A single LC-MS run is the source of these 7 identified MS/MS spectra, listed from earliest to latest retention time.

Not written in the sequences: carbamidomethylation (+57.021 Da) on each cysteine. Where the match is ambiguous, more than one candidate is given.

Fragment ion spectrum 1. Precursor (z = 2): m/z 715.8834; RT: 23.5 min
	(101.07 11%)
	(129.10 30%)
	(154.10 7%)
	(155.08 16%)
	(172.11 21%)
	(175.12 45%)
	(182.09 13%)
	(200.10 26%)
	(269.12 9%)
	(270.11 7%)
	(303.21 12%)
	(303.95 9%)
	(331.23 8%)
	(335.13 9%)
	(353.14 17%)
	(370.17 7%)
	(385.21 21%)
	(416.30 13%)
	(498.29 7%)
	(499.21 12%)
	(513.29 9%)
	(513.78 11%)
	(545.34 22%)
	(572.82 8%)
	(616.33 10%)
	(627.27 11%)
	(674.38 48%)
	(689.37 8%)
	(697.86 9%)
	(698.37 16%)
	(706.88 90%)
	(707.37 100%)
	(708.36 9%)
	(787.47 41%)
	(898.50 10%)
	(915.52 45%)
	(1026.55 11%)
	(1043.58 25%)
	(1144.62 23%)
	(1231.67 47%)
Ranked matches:
#1 QASTQQIEELKR - 0.99
Identified fragments: 707.37 = precursor-NH3^2, 706.88 = precursor-H2O^2, 674.38 = y5, 1231.67 = y10, 915.52 = y7, 175.12 = y1, 787.47 = y6, 200.10 = b2, 1043.58 = y8, 545.34 = y4, 172.11 = a2, 182.09 = b2-H2O, 416.30 = y3, 303.21 = y2, 499.21 = b5-NH3, 101.07 = a1, 1026.55 = y8-NH3, 627.27 = b6-NH3, 513.78 = y8-NH3^2, 898.50 = y7-NH3, 616.33 = y10^2, 513.29 = y8-H2O^2, 269.12 = b3-H2O, 572.82 = y9^2, 270.11 = b3-NH3, 370.17 = b4-H2O

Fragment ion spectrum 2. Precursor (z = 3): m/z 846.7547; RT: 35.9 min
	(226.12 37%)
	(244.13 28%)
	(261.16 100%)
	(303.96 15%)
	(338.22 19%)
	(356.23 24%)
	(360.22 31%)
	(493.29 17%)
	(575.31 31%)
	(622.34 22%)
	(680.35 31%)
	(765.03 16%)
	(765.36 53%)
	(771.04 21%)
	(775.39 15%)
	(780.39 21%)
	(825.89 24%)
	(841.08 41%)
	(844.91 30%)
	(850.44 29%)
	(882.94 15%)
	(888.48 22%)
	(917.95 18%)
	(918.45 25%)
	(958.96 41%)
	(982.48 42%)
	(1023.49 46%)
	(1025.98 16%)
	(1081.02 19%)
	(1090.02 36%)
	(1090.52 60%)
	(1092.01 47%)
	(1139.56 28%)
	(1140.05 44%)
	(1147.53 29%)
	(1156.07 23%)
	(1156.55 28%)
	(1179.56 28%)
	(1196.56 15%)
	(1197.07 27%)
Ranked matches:
#1 KVQHELDEAEERADIAESQVNK - 0.99
Identified fragments: 261.16 = y2, 1090.52 = b19^2 iso1, 1092.01 = y19^2, 1023.49 = y18^2, 1140.05 = b20^2 iso1, 982.48 = b17^2, 841.08 = precursor-NH3^3, 958.96 = y17^2, 1090.02 = b19^2, 575.31 = y5, 680.35 = y12^2, 360.22 = y3, 844.91 = y15^2, 850.44 = b7, 1147.53 = y20-NH3^2, 1139.56 = b20^2, 244.13 = y2-NH3, 1179.56 = b10, 1197.07 = y21-NH3^2, 918.45 = b16^2 iso1, 825.89 = b14^2, 356.23 = b3, 622.34 = b5, 888.48 = y8, 780.39 = y14^2, 1081.02 = b19-H2O^2, 338.22 = b3-H2O, 917.95 = b16^2, 493.29 = b4, 1025.98 = b18^2, 775.39 = y7, 1196.56 = b21^2

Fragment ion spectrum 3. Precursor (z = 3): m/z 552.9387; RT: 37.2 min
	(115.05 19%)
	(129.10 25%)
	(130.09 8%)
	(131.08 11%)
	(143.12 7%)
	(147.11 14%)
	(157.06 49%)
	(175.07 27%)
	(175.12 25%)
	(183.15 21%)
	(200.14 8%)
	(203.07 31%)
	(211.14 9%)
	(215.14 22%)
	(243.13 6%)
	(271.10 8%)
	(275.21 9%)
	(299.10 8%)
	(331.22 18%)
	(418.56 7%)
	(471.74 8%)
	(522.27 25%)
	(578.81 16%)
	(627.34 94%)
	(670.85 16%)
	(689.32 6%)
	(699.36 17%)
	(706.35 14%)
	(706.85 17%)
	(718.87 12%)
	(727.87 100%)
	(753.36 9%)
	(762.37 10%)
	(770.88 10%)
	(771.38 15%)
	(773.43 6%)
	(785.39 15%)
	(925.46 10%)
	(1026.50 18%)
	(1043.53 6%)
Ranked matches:
#1 SDGGSPITGYYVERR - 0.99
Identified fragments: 727.87 = y13^2, 627.34 = y10^2, 203.07 = b2, 175.07 = a2, 522.27 = y8^2, 175.12 = y1, 215.14 = int. IT, 183.15 = int. PI-CO, 115.05 = int. GG, 1026.50 = y8-NH3, 331.22 = y2, 699.36 = y12^2, 578.81 = y9^2, 670.85 = y11^2, 785.39 = y14^2, 718.87 = y13-H2O^2, 925.46 = y7-NH3, 211.14 = int. PI, 299.10 = b4-H2O, 471.74 = y7^2, 1043.53 = y8

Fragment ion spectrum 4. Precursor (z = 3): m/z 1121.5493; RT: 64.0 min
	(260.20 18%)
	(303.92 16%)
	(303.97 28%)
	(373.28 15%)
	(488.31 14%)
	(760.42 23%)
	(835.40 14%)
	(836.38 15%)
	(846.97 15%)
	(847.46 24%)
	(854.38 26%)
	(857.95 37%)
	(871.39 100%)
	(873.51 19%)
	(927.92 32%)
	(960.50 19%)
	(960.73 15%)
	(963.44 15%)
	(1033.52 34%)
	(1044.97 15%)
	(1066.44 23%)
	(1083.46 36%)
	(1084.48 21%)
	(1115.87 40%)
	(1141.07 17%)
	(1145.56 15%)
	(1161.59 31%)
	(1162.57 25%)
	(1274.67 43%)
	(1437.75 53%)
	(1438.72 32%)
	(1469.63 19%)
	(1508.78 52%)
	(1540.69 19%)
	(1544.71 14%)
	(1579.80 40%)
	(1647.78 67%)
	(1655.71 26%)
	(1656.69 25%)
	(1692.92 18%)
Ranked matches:
#1 QREEQAEPDGTEVADKAAYLQCLNSADLLK - 0.99
Identified fragments: 871.39 = b7, 1437.75 = y12, 1508.78 = y13, 1274.67 = y11, 1579.80 = y14, 1115.87 = precursor-NH3^3, 1083.46 = b9, 1033.52 = y9, 927.92 = b17^2, 1161.59 = y10, 854.38 = b7-NH3, 1655.71 = b15, 760.42 = y7, 1066.44 = b9-NH3, 873.51 = y8, 1540.69 = b14, 1469.63 = b13, 260.20 = y2, 963.44 = b18^2, 1044.97 = b19^2, 373.28 = y3, 488.31 = y4

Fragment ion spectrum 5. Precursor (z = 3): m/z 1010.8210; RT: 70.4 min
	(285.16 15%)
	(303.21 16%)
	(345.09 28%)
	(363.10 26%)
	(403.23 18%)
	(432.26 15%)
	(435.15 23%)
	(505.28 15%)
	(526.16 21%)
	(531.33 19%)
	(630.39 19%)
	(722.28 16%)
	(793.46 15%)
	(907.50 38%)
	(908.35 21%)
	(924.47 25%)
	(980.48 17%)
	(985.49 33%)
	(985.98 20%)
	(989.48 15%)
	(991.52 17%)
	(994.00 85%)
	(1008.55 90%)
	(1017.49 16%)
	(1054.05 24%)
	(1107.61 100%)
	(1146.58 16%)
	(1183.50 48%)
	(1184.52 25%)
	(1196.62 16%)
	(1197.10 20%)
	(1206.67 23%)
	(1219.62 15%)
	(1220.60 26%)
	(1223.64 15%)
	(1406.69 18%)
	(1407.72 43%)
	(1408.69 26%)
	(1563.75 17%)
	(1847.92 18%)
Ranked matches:
#1 DSCYLTWKEPLDDGGSVVTNYVVERK - 0.99
Identified fragments: 1107.61 = y9, 1008.55 = y8, 1183.50 = b9, 907.50 = y7, 345.09 = b3-H2O, 363.10 = b3, 924.47 = y17^2, 1206.67 = y10, 908.35 = b7-H2O, 526.16 = b4, 531.33 = y4, 630.39 = y5, 1847.92 = y17, 980.48 = y18-NH3^2, 991.52 = y8-NH3, 722.28 = b6-H2O, 303.21 = y2, 1196.62 = y21^2, 432.26 = y3, 793.46 = y6

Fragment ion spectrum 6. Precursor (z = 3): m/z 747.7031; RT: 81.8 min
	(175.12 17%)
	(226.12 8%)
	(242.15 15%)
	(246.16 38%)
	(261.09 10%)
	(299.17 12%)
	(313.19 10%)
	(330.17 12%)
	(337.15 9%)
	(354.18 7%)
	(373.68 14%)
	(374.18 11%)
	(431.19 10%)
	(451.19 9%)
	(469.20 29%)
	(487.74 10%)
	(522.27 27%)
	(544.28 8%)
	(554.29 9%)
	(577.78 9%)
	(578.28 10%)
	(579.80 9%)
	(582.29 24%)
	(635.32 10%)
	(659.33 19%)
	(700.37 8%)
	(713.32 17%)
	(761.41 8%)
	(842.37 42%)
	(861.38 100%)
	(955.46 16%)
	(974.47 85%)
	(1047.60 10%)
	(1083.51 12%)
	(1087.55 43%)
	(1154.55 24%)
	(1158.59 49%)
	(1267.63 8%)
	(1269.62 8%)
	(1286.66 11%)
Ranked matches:
#1 [-17.0265]-QNKDLMELQALIDSHFEAR - 0.99
Identified fragments: 861.38 = y7, 974.47 = y8, 1158.59 = y10, 1087.55 = y9, 842.37 = b7, 246.16 = y2, 469.20 = b4, 522.27 = y4, 1154.55 = b10, 582.29 = b5, 659.33 = y5, 713.32 = b6, 175.12 = y1, 955.46 = b8, 242.15 = int. LQ, 373.68 = y6^2, 330.17 = y5^2, 1083.51 = b9, 1286.66 = y11, 578.28 = b10^2 iso1, 635.32 = y11-NH3^2, 261.09 = int. ME, 487.74 = y8^2, 431.19 = y7^2, 313.19 = int. LQA, 579.80 = y10^2, 577.78 = b10^2, 337.15 = b3-NH3, 451.19 = b4-H2O, 554.29 = a5, 700.37 = y12^2, 1269.62 = y11-NH3, 544.28 = y9^2, 1267.63 = b11, 354.18 = b3

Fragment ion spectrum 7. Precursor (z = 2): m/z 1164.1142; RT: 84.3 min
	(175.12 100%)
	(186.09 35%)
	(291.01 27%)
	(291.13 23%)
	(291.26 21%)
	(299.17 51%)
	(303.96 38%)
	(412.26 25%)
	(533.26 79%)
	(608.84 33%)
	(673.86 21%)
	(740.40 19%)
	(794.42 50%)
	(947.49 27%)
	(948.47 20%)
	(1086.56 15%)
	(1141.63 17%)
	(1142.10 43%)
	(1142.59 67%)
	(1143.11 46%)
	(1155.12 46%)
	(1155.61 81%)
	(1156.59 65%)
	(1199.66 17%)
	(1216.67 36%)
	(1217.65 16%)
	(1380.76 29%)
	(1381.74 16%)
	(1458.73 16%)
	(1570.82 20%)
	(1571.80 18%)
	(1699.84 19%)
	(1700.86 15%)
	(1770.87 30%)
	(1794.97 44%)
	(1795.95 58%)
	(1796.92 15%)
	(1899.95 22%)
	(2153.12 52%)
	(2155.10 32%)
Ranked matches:
#1 ANLLQAEIEELRATLEQTER - 0.90
Identified fragments: 175.12 = y1, 1155.61 = precursor-NH3^2, 533.26 = y4, 2153.12 = b19, 299.17 = b3, 794.42 = y13^2, 1155.12 = precursor-H2O^2, 1794.97 = b16, 1216.67 = y10, 186.09 = b2, 608.84 = y10^2, 1770.87 = y15-NH3, 1380.76 = b12, 947.49 = y8, 412.26 = b4, 1570.82 = y13-NH3, 1699.84 = y14-NH3, 740.40 = b7, 1199.66 = y10-NH3, 1086.56 = y9-NH3

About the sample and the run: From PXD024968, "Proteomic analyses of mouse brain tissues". Sample: Mus musculus. Tissue proteins run briefly into an SDS-PAGE gel, single band excised, trypsin digested; label-free shotgun LC-MS/MS on a Q Exactive HF; Mascot search against mouse SwissProt. Proteins were cut into peptides with trypsin. For these measurements the instrument was Q Exactive HF and fragmentation was done by HCD.